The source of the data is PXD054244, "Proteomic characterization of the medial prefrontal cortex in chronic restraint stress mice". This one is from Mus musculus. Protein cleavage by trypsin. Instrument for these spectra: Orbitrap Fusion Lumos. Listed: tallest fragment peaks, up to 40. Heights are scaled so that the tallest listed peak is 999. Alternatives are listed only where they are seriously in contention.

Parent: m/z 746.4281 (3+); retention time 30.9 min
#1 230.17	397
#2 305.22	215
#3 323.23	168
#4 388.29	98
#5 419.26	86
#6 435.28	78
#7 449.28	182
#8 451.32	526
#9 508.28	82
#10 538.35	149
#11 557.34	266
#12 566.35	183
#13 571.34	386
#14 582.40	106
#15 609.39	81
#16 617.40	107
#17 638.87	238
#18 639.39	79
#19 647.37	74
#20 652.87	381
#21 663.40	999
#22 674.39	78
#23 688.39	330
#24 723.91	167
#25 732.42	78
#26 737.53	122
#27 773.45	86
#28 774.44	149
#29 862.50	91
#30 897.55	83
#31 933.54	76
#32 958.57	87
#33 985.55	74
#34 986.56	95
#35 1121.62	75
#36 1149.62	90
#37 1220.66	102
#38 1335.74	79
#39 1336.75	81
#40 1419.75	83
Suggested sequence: [+304.2071]-K[+304.2071]C[+57.0215]PFYAAQPDK[+304.2071], secure
Mods: a TMTpro tag on the N-terminus, a TMTpro tag on K1, carbamidomethylation on C2 and a TMTpro tag on K11
Chemical formula: C84[13C]21H164N18[15N]6O26S
Theoretical neutral mass: 2236.2496 Da
Precursor mass error: +5.7 ppm
Intensity explained: 56%
Bond coverage: 8 of 10
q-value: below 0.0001
Organism: Mus musculus
Neutral mass: 2236.262 Da
Stretches of unproven order: K1-C2, P3-F4
Fragment matches:
  305.22 cleaved tag
  449.28 b2++
  451.32 y1
  566.35 y2
  571.34 b4++
  652.87 b5++
  663.40 y3
  688.39 b6++
  723.91 b7++
  773.45 y4-H2O
  774.44 y4-NH3
  862.50 y5
  897.55 b2
  933.54 y6